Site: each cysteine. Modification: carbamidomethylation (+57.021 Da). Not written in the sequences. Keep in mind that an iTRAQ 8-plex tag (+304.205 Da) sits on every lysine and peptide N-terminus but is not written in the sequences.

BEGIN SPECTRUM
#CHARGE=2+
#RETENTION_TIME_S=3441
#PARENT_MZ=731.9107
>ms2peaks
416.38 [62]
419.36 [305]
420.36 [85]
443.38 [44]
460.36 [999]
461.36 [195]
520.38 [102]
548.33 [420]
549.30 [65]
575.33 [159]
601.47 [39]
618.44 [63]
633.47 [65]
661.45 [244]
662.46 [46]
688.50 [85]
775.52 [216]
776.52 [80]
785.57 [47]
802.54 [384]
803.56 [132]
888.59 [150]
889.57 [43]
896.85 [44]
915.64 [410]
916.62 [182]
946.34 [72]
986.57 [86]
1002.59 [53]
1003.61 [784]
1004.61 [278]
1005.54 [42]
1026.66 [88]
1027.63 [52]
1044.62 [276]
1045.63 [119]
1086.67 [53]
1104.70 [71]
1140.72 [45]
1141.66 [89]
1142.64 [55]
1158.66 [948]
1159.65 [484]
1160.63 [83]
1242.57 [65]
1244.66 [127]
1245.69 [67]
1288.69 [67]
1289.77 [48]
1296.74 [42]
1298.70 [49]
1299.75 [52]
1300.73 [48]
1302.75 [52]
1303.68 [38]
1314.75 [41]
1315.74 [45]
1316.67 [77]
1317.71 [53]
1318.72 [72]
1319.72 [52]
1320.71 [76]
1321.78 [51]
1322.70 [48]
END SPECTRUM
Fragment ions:
460.36  y4
1003.61  b6
548.33  b2
915.64  y8
802.54  y7
419.36  b1
1004.61  b6 13C
1044.62  y9
661.45  b3
775.52  b4
461.36  y4 13C
916.62  y8 13C
575.33  y5
888.59  b5
803.56  y7 13C
1045.63  y9 13C
520.38  a2
1026.66  y9-18
986.57  b6-17
420.36  b1 13C
688.50  y6
776.52  b4 13C
1104.70  b7
1288.69  b9
633.47  a3
549.30  b2 13C
1086.67  b7-18
1289.77  b9 13C
785.57  y7-17
662.46  b3 13C
443.38  y4-17
889.57  b5 13C
Best hit: NEINIDTLAR
P(correct): 99%
Also possible: n/a
Chemical formula: C55[13C]7H107N18[15N]O21; Calculated mass: 1461.8094 Da; Share of listed intensity explained: 67%; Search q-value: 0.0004; From protein: ER membrane protein complex subunit 1 (Emc1, A0A8I5ZYA8); Measured neutral mass: 1461.807 Da; Order not shown by the fragments: L8-A9

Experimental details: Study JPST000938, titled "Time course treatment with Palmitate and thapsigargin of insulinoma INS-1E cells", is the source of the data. Species sampled: Rattus rattus. Recorded for this sample: material: INS-1E insulinoma cells; strain: INS-1E. The digestion used trypsin. Spectra from LTQ Orbitrap Velos, fragmentation method CID. MS2 resolution: low (0.5 m/z tolerance).